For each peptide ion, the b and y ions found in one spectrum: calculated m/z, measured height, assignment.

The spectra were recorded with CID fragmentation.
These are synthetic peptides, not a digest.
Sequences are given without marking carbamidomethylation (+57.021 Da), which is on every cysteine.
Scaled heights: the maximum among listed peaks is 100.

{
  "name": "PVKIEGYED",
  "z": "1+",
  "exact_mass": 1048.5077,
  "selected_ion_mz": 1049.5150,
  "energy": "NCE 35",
  "masses": [325.223,438.307,567.350,612.215,624.372,725.299,787.435,853.394,916.477,952.462],
  "heights": [4,13,24,3,10,12,79,36,100,4],
  "ann": ["b3","b4","b5","y5","b6","y6","b7","y7","b8","y8"]
}

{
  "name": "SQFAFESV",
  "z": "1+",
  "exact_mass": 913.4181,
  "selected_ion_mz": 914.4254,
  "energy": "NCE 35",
  "masses": [334.161,363.166,434.203,481.229,552.266,581.272,699.335,710.314,797.346],
  "heights": [2,9,14,8,8,42,36,100,85],
  "ann": ["y3","b3","b4","y4","y5","b5","y6","b6","b7"]
}

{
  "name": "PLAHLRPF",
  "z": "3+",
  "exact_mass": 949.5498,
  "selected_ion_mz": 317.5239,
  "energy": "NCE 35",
  "masses": [166.086,210.124,211.144,263.139,266.666,282.181,335.195,344.716,370.714,393.243,419.240,427.256,532.324],
  "heights": [5,51,7,18,14,5,41,15,59,5,42,100,48],
  "ann": ["y1","y3^2","b2","y2","y4^2","b3","y5^2","b6^2","y6^2","b7^2","y3","y7^2","y4"]
}

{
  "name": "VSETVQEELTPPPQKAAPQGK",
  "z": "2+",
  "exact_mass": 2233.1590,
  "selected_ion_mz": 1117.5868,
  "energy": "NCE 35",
  "masses": [417.198,429.246,500.283,511.293,516.266,559.819,571.320,644.325,699.415,731.407,773.368,795.928,827.473,832.430,859.957,867.949,902.410,903.468,909.491,924.526,951.994,960.015,1015.494,1021.579,1024.537,1044.534,1068.053,1118.632,1213.595,1219.679,1332.763,1461.806,1535.759,1590.849,1718.907,1734.891,1805.928],
  "heights": [3,63,22,1,3,2,15,4,18,2,7,11,5,1,6,5,13,2,11,78,7,16,23,94,10,7,4,1,6,100,30,25,2,18,10,18,92],
  "ann": ["b4","y4","y5","y10^2","b5","y11^2","y6","b6","y7","y14^2","b7","y15^2","y8","b15^2","y16^2","b16^2","b8","b17^2","y17^2","y9","b18^2","y18^2","b9","y10","y19^2","b20^2","y20^2","y11","b11","y12","y13","y14","b14","y15","y16","b16","b17"]
}

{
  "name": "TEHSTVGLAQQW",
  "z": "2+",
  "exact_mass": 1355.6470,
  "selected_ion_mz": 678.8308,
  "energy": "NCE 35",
  "masses": [205.097,328.156,333.156,368.156,413.209,448.727,455.188,461.214,512.757,532.251,556.236,576.786,628.307,645.336,655.305,702.357,712.326,801.425,825.410,896.447,902.473,989.505,1024.506,1126.564,1152.564],
  "heights": [5,13,31,3,1,4,3,15,11,48,10,62,2,6,46,36,8,14,100,60,2,3,46,2,21],
  "ann": ["y1","b6^2","y2","b3","b8^2","b9^2","b4","y3","b10^2","y4","b5","b11^2","y11^2","y5","b6","y6","b7","y7","b8","b9","y8","y9","b10","y10","b11"]
}

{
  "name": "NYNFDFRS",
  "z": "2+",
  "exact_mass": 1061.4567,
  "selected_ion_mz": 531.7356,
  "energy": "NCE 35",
  "masses": [262.151,278.114,392.156,393.182,409.219,474.714,479.214,524.246,539.225,654.252,671.315,785.358,801.320,948.421],
  "heights": [8,43,9,4,21,18,36,19,6,9,37,100,3,1],
  "ann": ["y2","b2","b3","y6^2","y3","y7^2","b7^2","y4","b4","b5","y5","y6","b6","y7"]
}

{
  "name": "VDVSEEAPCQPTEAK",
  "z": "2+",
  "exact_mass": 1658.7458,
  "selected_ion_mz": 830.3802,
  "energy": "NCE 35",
  "masses": [417.195,530.246,545.293,659.288,673.352,723.332,730.325,930.435,987.409,1001.472,1115.467,1130.515,1259.557,1313.568,1346.589,1442.610,1513.647],
  "heights": [2,2,20,7,4,3,30,100,2,28,14,13,3,1,3,4,2],
  "ann": ["y7^2","b5","y5","b6","y6","y13^2","b7","y8","b9","y9","b10","y10","y11","b12","y12","b13","b14"]
}

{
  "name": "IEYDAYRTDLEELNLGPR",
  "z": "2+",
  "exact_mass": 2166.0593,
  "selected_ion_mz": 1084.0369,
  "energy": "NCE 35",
  "masses": [442.277,556.320,592.261,669.404,706.878,788.410,798.447,806.380,823.928,881.442,911.426,927.489,962.974,1012.473,1027.495,1040.573,1127.500,1155.600,1240.584,1256.648,1369.627,1498.670,1611.754,1725.797,1838.881,1895.902],
  "heights": [2,4,1,19,1,3,21,2,100,4,7,9,64,3,2,69,50,11,4,20,16,13,3,5,4,4],
  "ann": ["y4","y5","b5","y6","y12^2","y13^2","y7","b13^2","y14^2","y15^2","b7","y8","y16^2","b8","y17^2","y9","b9","y10","b10","y11","b11","b12","b13","b14","b15","b16"]
}

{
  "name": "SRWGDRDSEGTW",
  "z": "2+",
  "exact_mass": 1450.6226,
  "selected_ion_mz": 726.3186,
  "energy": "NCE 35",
  "masses": [244.140,306.145,363.166,379.688,430.220,437.202,480.718,487.241,545.239,573.750,579.241,602.268,604.752,624.274,682.803,694.268,758.369,850.369,873.396,965.396,1022.417,1208.497],
  "heights": [7,3,1,7,2,63,8,2,45,8,5,100,1,13,5,6,5,56,10,2,9,19],
  "ann": ["b2","y2","y3","b6^2","b3","b7^2","b8^2","b4","b9^2","b10^2","y5","b5","y10^2","b11^2","y11^2","y6","b6","y7","b7","y8","y9","y10"]
}

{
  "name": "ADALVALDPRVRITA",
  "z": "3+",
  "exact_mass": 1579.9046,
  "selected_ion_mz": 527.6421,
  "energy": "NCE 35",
  "masses": [187.071,258.108,371.193,406.759,460.288,464.272,470.261,511.785,520.814,541.298,556.333,605.867,654.382,662.409,697.928,755.441,769.409],
  "heights": [3,8,16,53,1,20,23,2,12,5,100,88,7,30,33,2,14],
  "ann": ["b2","b3","b4","y7^2","y4","y8^2","b5","b10^2","y9^2","b6","y10^2","y11^2","b7","y12^2","y13^2","y14^2","b8"]
}

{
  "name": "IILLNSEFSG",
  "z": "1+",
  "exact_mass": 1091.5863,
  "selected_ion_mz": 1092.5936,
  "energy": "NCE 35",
  "masses": [340.259,439.182,453.344,567.386,640.257,654.419,753.341,783.461,866.425,930.529,1017.562],
  "heights": [5,2,5,17,23,11,41,56,58,100,91],
  "ann": ["b3","y4","b4","b5","y6","b6","y7","b7","y8","b8","b9"]
}

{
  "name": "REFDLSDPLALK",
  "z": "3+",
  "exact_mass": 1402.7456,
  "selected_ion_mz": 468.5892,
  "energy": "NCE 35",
  "masses": [147.113,260.197,271.189,274.627,286.151,328.703,331.234,372.219,374.685,428.761,432.198,444.318,480.725,537.267,541.371,548.246,572.785,629.327,656.398,661.330,743.430,748.362,863.389],
  "heights": [3,5,41,2,3,26,45,57,74,11,48,5,4,3,100,69,10,13,67,60,60,10,11],
  "ann": ["y1","y2","y5^2","b4^2","b2","y6^2","y3","y7^2","b6^2","y8^2","b7^2","y4","b8^2","b9^2","y5","b4","b10^2","b11^2","y6","b5","y7","b6","b7"]
}

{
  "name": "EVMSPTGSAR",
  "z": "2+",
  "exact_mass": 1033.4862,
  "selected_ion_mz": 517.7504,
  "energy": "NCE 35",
  "masses": [229.118,246.156,294.659,333.188,338.175,360.159,390.210,403.695,447.191,491.257,588.310,675.342,789.345,806.383],
  "heights": [7,3,6,2,7,4,7,9,6,3,100,24,2,21],
  "ann": ["b2","y2","y6^2","y3","y7^2","b3","y4","y8^2","b4","y5","y6","y7","b8","y8"]
}

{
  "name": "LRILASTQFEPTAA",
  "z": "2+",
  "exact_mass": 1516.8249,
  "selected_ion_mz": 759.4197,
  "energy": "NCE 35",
  "masses": [262.140,270.192,359.193,383.277,488.235,496.361,515.806,567.398,580.327,628.854,635.304,654.430,679.377,702.878,714.896,864.410,883.536,951.442,1022.479,1030.604,1135.563,1159.647,1248.647,1357.747],
  "heights": [2,4,40,2,6,9,9,33,3,7,8,12,15,3,61,6,15,7,6,21,4,100,2,1],
  "ann": ["y3","b2","y4","b3","y5","b4","b9^2","b5","b10^2","b11^2","y6","b6","b12^2","y13^2","b13^2","y8","b8","y9","y10","b9","y11","b10","y12","b12"]
}